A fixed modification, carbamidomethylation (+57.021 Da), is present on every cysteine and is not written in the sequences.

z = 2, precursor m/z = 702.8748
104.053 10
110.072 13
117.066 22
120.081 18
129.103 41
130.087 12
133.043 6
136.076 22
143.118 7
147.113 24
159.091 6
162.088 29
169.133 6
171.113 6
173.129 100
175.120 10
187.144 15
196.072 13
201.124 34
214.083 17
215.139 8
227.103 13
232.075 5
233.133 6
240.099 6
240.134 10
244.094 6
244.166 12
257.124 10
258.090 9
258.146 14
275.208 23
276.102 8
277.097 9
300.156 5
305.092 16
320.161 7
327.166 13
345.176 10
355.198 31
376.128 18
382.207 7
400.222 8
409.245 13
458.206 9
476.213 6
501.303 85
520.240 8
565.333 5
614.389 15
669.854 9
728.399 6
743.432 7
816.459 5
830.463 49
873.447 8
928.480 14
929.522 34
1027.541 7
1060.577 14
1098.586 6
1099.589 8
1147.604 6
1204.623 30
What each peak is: 147.113: y1 +K, 275.208: y2 +K, 501.303: y4 +PE, 614.389: y5 +I, 743.432: y6 +E, 830.463: y7 +S, 929.522: y8 +V, 1060.577: y9 +M, 1147.604: y10 +S, 1204.623: y11 +G, 201.124: b2 +SL, 258.146: b3 +G, 345.176: b4 +S, 476.213: b5 +M, 129.103: y1-H2O, 130.087: y1-NH3, 240.134: b3-H2O, 327.166: b4-H2O, 458.206: b5-H2O, 173.129: a2, 143.118: internal-LG-CO, 171.113: internal-LG, 227.103: internal-PE, 258.090: internal-GSM-H2O, 276.102: internal-GSM, 355.198: internal-PEK, 104.053: M immonium
Interpretation: SLGSMVSEIPEKK
Certainty: very high
Runners-up: n/a
Mods: none
Elemental formula: C60H105N15O21S
Monoisotopic mass: 1403.7330 Da
Intensity explained: 61%
Measured neutral mass: 1403.735 Da

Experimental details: The sample was sourced from Homo sapiens. Experimental condition: material: liver tissue; method: LC-MS/MS, Q Exactive HF. Fragmentation = HCD.